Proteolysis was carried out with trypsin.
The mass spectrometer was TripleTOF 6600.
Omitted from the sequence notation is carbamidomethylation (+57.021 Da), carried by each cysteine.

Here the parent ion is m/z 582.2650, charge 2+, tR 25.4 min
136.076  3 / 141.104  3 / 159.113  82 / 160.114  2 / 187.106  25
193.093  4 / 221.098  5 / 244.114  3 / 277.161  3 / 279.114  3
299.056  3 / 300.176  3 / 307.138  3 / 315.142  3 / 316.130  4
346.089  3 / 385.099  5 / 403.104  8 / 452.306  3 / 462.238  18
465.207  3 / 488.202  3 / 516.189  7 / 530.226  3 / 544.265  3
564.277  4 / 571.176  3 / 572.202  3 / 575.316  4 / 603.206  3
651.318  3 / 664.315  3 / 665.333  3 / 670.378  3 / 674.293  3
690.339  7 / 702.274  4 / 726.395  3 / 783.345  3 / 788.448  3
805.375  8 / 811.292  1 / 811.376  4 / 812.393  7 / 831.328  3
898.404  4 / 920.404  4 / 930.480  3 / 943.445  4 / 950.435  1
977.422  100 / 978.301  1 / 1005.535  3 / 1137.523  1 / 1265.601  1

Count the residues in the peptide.
A total of 10 residues.

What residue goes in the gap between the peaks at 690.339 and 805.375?
For a gap of 115.036, the match is aspartate (D), with residue mass 115.027.

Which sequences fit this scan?
1) SVGDDDIWEK (0.99)

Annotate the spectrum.
  462.238 y3
  575.316 y4
  690.339 y5
  805.375 y6
  920.404 y7
  977.422 y8
  187.106 b2
  530.226 y9-NH3++
  159.113 a2
  316.130 internal WE
  346.089 internal DDD
  160.114 a2 13C

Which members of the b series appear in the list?
b2.

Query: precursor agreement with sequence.
+1.0 ppm, based on a calculated m/z of 582.2644.